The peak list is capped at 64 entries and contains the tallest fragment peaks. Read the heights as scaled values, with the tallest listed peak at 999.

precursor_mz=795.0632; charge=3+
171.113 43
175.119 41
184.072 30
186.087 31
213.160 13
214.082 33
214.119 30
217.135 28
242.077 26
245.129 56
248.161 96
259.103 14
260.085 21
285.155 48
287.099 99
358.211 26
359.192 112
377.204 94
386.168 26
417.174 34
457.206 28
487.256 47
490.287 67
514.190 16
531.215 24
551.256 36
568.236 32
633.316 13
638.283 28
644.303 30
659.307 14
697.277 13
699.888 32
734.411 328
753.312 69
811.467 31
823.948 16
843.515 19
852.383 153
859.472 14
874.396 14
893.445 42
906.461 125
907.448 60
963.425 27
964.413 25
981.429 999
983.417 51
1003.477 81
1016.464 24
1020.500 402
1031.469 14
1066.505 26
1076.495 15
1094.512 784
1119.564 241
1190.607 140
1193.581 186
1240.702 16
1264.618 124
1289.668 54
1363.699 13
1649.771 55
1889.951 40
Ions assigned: 248.161: y2 +TK | 377.204: y3 +E | 490.287: y4 +I | 734.411: y6 +PF | 906.461: y7 +D(+57.02) | 1020.500: y8 +N | 1119.564: y9 +V | 1190.607: y10 +A | 1289.668: y11 +V | 186.087: b2 +NA | 285.155: b3 +V | 551.256: b5 +EH | 638.283: b6 +S | 753.312: b7 +D | 852.383: b8 +V | 981.429: b9 +E | 1094.512: b10 +I | 1193.581: b11 +V | 1264.618: b12 +A | 1363.699: b13 +V | 1649.771: b15 +ND(+57.02) | 359.192: y3-H2O | 1003.477: y8-NH3 | 963.425: b9-H2O | 964.413: b9-NH3 | 1076.495: b10-H2O | 171.113: internal AV | 213.160: internal IV | 214.119: internal VN | 217.135: internal PF-CO | 245.129: internal PF | 259.103: internal ND(+57.02)-CO | 287.099: internal ND(+57.02) | 358.211: internal PFI | 386.168: internal VND(+57.02) | 417.174: internal D(+57.02)PF | 457.206: internal AVND(+57.02) | 487.256: internal PFIE
Candidates, best first: {"NAVEHSDVEIVAVND(+57.02)PFIETK": "90%"}
Mods: carbamidomethylation on D15 | Calculated mass: 2382.1703 Da | Bond coverage: 16 of 20 | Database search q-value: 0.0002 | Source protein: Glyceraldehyde-3-phosphate dehydrogenase (BJF96_g223, A0A2J8EG89) | Organism: Verticillium dahliae | Measured neutral mass: 2382.168 Da | Residues the ladder does not order: N1-A2, E4-H5, P16-F17, T20-K21

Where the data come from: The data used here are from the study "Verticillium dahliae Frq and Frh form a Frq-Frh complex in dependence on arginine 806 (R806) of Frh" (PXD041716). Sample: Verticillium dahliae JR2. Sample conditions: strain: JR2; material: mycelium; medium: simulated xylem medium; time: 2 days; extract: GFP pull-down eluate. Proteolytic enzyme: trypsin. The spectra were recorded on Q Exactive HF. These are deconvoluted peaks, so an ion of higher charge, the precursor included, can appear at its 1+ m/z.